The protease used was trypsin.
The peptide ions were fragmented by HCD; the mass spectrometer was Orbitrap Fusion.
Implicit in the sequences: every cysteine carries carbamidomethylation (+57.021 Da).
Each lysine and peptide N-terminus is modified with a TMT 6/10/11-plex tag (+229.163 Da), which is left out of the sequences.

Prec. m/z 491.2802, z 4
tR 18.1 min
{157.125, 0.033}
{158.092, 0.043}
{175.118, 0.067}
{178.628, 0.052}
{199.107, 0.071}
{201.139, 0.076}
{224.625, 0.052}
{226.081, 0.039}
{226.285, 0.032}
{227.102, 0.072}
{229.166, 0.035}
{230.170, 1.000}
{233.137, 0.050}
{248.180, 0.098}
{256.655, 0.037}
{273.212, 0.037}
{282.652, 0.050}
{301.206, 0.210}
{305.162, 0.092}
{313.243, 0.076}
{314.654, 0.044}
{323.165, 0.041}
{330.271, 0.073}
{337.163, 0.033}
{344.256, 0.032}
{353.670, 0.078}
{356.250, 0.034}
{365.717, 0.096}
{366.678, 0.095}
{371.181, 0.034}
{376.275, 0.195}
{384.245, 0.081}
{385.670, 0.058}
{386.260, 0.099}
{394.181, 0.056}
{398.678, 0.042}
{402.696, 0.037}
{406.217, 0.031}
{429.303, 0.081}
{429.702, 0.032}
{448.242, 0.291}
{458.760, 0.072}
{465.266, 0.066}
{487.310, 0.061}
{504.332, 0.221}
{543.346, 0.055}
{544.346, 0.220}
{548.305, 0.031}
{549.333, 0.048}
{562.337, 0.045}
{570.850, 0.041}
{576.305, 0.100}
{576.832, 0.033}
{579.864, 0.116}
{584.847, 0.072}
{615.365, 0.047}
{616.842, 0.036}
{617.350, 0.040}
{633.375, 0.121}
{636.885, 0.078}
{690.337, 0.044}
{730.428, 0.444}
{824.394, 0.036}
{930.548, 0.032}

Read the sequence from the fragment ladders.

Given a precursor m/z of 491.2802 and a charge of 4+, the neutral mass equals 1961.092 Da.

We read the y series from the C-terminus, starting from water plus a proton (19.018):
y1 376.275: +357.257 = K(+229.16)
y2 504.332: +128.057 = Q
y3 633.375: +129.043 = E
y4 730.428: +97.053 = P
Difference between MH+ and the last y ion: 1231.67 = a gap that this step does not resolve

Reading the b ions from the N-terminus, with a proton (1.007) as the start:
b1 301.206: +300.199 = A with the terminal +229.16
b2 448.242: +147.036 = M(+15.99)
b3 576.305: +128.063 = Q
b4 690.337: +114.032 = N

From b 690.337, y 730.428 and the neutral mass: 542.34 = a gap that this step does not resolve

Together the steps give AM[Oxidation]QN[gap 542.34]PEQK, with each open stretch written as its mass.

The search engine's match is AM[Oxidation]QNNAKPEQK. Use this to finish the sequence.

542.34 Da is NAK[TMT6plex], whose residues add up to 542.338.
Calculated mass 1961.097 Da; observed 1961.092 Da.

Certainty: 0.99
Explained peaks: internal-PE-CO (199.107) | internal-PE (227.102) | whole tag (230.170) | a1 (273.212) | b1 (301.206) | y4 2+ (365.717) | y1 (376.275) | b2-CH4SO (384.245) | internal-AK (429.303) | b2 (448.242) | y2-NH3 (487.310) | y2 (504.332) | internal-NAK (543.346) | y5 2+ (544.346) | a3 (548.305) | b3 (576.305) | y6 2+ (579.864) | y3-H2O (615.365) | b7 2+ (616.842) | y3 (633.375) | y7 2+ (636.885) | b4 (690.337) | y4 (730.428)